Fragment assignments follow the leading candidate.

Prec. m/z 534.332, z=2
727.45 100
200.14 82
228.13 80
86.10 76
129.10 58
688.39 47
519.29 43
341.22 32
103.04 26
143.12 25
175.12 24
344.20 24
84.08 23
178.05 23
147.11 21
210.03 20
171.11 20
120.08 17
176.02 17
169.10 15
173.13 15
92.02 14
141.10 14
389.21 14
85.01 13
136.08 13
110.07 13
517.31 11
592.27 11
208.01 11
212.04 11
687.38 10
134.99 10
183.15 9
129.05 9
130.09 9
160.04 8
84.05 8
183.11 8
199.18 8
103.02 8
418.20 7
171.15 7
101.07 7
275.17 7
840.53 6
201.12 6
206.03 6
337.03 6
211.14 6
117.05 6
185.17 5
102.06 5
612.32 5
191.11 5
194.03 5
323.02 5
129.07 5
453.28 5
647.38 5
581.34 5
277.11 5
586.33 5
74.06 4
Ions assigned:
- y(1) +K, 147.11
- y(2) +Q, 275.17
- y(3) +N, 389.21
- y(4) +K, 517.31
- y(6) +PL, 727.45
- y(7) +I, 840.53
- b(2) +NL, 228.13
- b(3) +I, 341.22
- y(1)-18, 129.10
- y(1)-17, 130.09
- a(2), 200.14
- int. PLKN, 453.28
- int. PLKNQ, 581.34
- imm(Q-17), 84.05
- imm(K-17), 84.08
- imm(L/I), 86.10
- imm(Q), 101.07
Proposed sequence: NLIPLKNQK
Confidence in the match: high, 99%
Modifications: none
Chemical formula: C48H86N14O13
Matched intensity: 48%
Cleavages seen: 6 of 8
Protein match: Tricalbin-1 (TCB1, Q12466)
Location: 622-630
Precursor neutral mass: 1066.649 Da
Order not fixed by the main ion series: N1-L2, P4-L5

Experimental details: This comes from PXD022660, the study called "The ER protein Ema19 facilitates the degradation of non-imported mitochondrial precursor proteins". The study covers Chlamydomonas reinhardtii and Saccharomyces cerevisiae. Conditions of this sample: material: cell lysate; medium: full medium with 2% glucose; extract: GFP-Trap co-immunoprecipitation, on-bead tryptic digest. The digest was prepared with trypsin. Data were collected on Q Exactive HF. The peak lists were processed by MaxQuant, which moves fragments of known charge to their 1+ m/z.